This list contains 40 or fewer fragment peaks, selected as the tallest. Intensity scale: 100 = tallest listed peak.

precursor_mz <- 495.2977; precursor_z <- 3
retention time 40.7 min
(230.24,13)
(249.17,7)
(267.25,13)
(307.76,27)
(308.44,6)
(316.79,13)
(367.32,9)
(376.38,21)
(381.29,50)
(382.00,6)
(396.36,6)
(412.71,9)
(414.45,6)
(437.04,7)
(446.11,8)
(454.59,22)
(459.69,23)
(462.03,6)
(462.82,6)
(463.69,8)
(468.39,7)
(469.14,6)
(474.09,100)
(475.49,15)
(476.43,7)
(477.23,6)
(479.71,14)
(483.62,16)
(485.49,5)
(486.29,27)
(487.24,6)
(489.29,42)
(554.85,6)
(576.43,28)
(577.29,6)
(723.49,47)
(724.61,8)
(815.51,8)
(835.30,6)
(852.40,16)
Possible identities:
  (+229.16)-KHHEFTVK(+229.16): medium, 65%
  K(+229.16)HHEFTVK(+229.16): very low, 10%
Matched peaks for the leading candidate:
- 316.79: b3++
- 376.38: y1
- 381.29: b4++
- 454.59: b5++
- 475.49: y2
- 486.29: y6-H2O++
- 489.29: prec-H2O+++
- 576.43: y3
- 577.29: y3 13C
- 723.49: y4
- 724.61: y4 13C
- 852.40: y5

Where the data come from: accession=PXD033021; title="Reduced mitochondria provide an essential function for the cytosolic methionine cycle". This one is from Paratrimastix pyriformis. The sample: material: cells; tmt channels: differential centrifugation subcellular fractions (LOPIT). Proteolysis was carried out with trypsin. Instrument = Orbitrap Fusion; fragmentation = CID. MS2 resolution: low (0.5 m/z tolerance).